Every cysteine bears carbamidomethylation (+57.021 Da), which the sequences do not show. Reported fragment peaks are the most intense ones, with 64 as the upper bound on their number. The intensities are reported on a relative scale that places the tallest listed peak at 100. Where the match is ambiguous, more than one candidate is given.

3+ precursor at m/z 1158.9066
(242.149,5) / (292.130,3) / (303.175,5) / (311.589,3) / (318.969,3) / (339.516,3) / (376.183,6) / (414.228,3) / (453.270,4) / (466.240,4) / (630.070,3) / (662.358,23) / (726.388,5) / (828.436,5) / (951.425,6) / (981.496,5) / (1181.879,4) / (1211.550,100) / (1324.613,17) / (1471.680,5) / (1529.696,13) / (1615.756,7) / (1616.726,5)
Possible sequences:
1. DLFPLLECLSSVATALQSGFLPYCEPVYQR at M+1 0.70
2. DLFPLLECLSSVATALQ[+0.9840]SGFLPYCEPVYQR 0.20
A deamidated peptide is hard to tell from a heavier isotope of the unmodified one.
Neutral mass: 3473.698 Da (M+1 peak)
What each peak is under the best match: 303.175 y2+; 466.240 y3+; 662.358 y5+; 951.425 y7+; 1211.550 y9+; 1324.613 y10+; 1471.680 y11+; 1615.756 y13+; 376.183 b3+; 828.436 b7+; 242.149 internal LQ; 414.228 internal TALQ; 453.270 internal PLLE

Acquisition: Species: Homo sapiens. Recorded for this sample: material: cell line; strain: OVSAHO. Peptides were produced with trypsin as the protease. Dissociation method: HCD.